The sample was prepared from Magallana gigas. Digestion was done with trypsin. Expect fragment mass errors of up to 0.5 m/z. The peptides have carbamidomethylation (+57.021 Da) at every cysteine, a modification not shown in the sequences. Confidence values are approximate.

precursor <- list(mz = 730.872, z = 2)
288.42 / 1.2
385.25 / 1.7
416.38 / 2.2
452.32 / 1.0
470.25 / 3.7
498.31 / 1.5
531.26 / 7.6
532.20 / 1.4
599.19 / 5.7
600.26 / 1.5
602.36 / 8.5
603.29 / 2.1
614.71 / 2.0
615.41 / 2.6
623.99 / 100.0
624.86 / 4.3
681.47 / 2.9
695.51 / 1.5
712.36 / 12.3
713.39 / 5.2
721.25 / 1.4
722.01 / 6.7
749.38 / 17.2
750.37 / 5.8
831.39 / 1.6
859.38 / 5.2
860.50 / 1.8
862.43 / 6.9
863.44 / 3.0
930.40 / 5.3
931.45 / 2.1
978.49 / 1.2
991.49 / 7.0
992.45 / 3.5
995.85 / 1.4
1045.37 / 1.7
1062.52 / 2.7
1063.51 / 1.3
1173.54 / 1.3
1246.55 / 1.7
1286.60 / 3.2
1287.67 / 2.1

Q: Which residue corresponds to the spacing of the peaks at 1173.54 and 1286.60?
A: A gap of 113.06 fits leucine or isoleucine (L/I), residue mass 113.08.

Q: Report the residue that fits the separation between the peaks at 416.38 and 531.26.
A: For a gap of 114.88, the match is aspartate (D), with residue mass 115.03.

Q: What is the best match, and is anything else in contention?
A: VDPSAEIFADQIR, probability 99%

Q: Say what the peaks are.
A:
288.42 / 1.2 unassigned
385.25 / 1.7 unassigned
416.38 / 2.2 y3+
452.32 / 1.0 unassigned
470.25 / 3.7 b5+
498.31 / 1.5 unassigned
531.26 / 7.6 y4+
532.20 / 1.4 y4+ M+1
599.19 / 5.7 b6+
600.26 / 1.5 b6+ M+1
602.36 / 8.5 y5+
603.29 / 2.1 y5+ M+1
614.71 / 2.0 unassigned
615.41 / 2.6 unassigned
623.99 / 100.0 y11++
624.86 / 4.3 unassigned
681.47 / 2.9 y12++
695.51 / 1.5 unassigned
712.36 / 12.3 b7+
713.39 / 5.2 b7+ M+1
721.25 / 1.4 unassigned
722.01 / 6.7 precursor-H2O++
749.38 / 17.2 y6+
750.37 / 5.8 y6+ M+1
831.39 / 1.6 unassigned
859.38 / 5.2 b8+
860.50 / 1.8 b8+ M+1
862.43 / 6.9 y7+
863.44 / 3.0 y7+ M+1
930.40 / 5.3 b9+
931.45 / 2.1 b9+ M+1
978.49 / 1.2 unassigned
991.49 / 7.0 y8+
992.45 / 3.5 y8+ M+1
995.85 / 1.4 unassigned
1045.37 / 1.7 unassigned
1062.52 / 2.7 y9+
1063.51 / 1.3 y9+ M+1
1173.54 / 1.3 b11+
1246.55 / 1.7 unassigned
1286.60 / 3.2 b12+
1287.67 / 2.1 b12+ M+1

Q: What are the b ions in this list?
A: b5, b6, b7, b8, b9, b11 and b12.

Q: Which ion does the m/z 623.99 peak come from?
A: The m/z 623.99 peak is y11++, meaning the last 11 residues (PSAEIFADQIR), charge 2+.

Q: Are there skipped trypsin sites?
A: None were missed.